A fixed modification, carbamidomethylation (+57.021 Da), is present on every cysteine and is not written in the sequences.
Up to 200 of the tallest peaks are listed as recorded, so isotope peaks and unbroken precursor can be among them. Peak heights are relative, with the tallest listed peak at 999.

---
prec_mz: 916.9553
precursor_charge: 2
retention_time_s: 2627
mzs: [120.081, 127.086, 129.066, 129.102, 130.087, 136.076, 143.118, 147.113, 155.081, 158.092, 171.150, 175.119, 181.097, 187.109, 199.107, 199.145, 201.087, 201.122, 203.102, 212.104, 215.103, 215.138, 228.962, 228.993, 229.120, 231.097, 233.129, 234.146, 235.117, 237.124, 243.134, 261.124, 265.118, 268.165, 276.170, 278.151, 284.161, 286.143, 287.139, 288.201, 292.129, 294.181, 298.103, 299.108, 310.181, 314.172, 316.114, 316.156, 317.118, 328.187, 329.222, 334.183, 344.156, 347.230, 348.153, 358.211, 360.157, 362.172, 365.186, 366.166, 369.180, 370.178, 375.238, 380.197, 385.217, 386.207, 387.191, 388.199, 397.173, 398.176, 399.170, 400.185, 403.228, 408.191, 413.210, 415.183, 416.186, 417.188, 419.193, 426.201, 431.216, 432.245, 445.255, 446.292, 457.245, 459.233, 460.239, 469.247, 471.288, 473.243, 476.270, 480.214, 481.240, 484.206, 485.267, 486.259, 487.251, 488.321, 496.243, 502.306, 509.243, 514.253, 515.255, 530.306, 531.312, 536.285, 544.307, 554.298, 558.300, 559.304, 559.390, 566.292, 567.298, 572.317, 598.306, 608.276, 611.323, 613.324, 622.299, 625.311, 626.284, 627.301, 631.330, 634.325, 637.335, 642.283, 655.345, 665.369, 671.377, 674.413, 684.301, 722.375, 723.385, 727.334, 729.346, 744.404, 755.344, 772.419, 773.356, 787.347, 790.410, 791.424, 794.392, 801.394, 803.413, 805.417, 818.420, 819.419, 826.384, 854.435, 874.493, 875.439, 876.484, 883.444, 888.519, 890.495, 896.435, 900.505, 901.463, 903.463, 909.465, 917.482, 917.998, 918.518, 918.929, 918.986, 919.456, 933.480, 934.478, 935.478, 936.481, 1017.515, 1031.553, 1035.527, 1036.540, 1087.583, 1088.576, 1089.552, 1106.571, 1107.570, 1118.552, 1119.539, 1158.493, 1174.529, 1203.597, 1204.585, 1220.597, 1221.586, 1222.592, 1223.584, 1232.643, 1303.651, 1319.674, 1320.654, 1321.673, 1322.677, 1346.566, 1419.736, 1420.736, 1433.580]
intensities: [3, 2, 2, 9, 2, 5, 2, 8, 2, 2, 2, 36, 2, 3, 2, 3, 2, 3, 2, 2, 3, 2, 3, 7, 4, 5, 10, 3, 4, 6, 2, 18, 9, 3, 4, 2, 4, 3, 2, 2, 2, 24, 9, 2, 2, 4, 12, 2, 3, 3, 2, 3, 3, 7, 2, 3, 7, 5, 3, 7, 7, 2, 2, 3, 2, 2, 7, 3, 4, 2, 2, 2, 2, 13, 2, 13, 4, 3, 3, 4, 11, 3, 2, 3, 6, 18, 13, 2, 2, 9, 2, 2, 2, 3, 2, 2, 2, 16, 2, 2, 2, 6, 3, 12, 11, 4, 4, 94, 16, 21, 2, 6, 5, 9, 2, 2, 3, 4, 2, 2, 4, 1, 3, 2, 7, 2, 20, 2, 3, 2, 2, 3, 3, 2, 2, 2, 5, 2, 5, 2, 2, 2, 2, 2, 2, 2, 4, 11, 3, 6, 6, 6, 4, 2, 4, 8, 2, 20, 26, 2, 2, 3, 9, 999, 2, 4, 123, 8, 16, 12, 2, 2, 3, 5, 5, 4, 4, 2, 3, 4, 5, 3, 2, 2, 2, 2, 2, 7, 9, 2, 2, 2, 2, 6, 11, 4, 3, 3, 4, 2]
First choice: EADVVVDATPNGVGAQYK
Est. probability: 90%
Modifications: none
Molecular formula: C79H125N21O29
Calculated monoisotopic mass: 1831.8952 Da
Precursor mass error: +0.5 ppm
Matched intensity: 6%
Backbone bonds with an ion: 10 of 17
Precursor neutral mass: 1831.896 Da
Residues the ladder does not order: E1-A2, D7-T9, P10-N11, G14-Y17
Matched peaks: 129.102 (y1-H2O), 130.087 (y1-NH3), 136.076 (Y immonium), 147.113 (y1), 201.087 (b2), 298.103 (b3-H2O), 299.108 (b3-H2O 13C), 316.114 (b3), 317.118 (b3 13C), 397.173 (b4-H2O), 398.176 (b4-H2O 13C), 415.183 (b4), 416.186 (b4 13C), 486.259 (a5), 496.243 (b5-H2O), 514.253 (b5), 515.255 (b5 13C), 566.292 (y5), 567.298 (y5 13C), 613.324 (b6), 665.369 (y6), 722.375 (y7), 933.480 (y9), 1220.597 (y12), 1319.674 (y13)

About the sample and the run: Recorded for this sample: organism: Metallosphaera javensis; material: whole cells; treatment: none (host monoculture). The protease here was trypsin. These are HCD spectra acquired on Orbitrap Exploris 480.